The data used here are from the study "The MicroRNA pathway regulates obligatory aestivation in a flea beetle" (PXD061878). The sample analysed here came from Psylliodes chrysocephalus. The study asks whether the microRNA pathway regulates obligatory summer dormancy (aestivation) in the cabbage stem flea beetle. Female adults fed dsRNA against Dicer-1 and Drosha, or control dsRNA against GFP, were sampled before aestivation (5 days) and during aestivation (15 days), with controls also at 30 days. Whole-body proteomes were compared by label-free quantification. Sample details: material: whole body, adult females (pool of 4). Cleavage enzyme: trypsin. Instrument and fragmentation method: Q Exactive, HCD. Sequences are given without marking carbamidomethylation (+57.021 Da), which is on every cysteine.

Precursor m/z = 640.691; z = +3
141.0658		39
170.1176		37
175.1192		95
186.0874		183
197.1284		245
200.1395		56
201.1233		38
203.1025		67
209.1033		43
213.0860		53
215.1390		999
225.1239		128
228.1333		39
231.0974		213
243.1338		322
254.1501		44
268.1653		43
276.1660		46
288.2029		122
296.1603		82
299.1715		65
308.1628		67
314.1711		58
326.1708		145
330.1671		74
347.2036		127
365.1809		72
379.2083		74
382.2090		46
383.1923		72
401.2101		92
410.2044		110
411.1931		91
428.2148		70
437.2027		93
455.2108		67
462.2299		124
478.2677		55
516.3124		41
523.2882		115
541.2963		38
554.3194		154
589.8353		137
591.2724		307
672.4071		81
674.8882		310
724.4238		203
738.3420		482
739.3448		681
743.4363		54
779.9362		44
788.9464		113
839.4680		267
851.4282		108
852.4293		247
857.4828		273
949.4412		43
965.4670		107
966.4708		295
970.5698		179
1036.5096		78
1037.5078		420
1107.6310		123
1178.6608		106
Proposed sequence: EITEVAVAHINAGVVELR, 99%
Modifications: none
Calculated mass: 1919.0476 Da
Backbone bonds with an ion: 13 of 17
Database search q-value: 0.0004
Ion assignments:
141.0658		39 ?
170.1176		37 ?
175.1192		95 y1
186.0874		183 int. NA
197.1284		245 ?
200.1395		56 int. IN-CO
201.1233		38 ?
203.1025		67 int. TE-CO
209.1033		43 int. AH
213.0860		53 int. TE-H2O
215.1390		999 a2
225.1239		128 b2-H2O
228.1333		39 int. IN
231.0974		213 int. TE
243.1338		322 b2
254.1501		44 ?
268.1653		43 ?
276.1660		46 ?
288.2029		122 y2
296.1603		82 ?
299.1715		65 int. INA
308.1628		67 ?
314.1711		58 ?
326.1708		145 b3-H2O
330.1671		74 int. TEV
347.2036		127 ?
365.1809		72 ?
379.2083		74 int. AVAH
382.2090		46 ?
383.1923		72 ?
401.2101		92 ?
410.2044		110 ?
411.1931		91 ?
428.2148		70 ?
437.2027		93 ?
455.2108		67 b4-H2O
462.2299		124 ?
478.2677		55 ?
516.3124		41 y4
523.2882		115 b10-H2O²⁺
541.2963		38 ?
554.3194		154 y10²⁺
589.8353		137 y11²⁺
591.2724		307 ?
672.4071		81 y6
674.8882		310 y13²⁺
724.4238		203 y14²⁺
738.3420		482 ?
739.3448		681 ?
743.4363		54 y7
779.9362		44 y15-H2O²⁺
788.9464		113 y15²⁺
839.4680		267 y16²⁺
851.4282		108 ?
852.4293		247 ?
857.4828		273 y8
949.4412		43 ?
965.4670		107 ?
966.4708		295 ?
970.5698		179 y9
1036.5096		78 ?
1037.5078		420 ?
1107.6310		123 y10
1178.6608		106 y11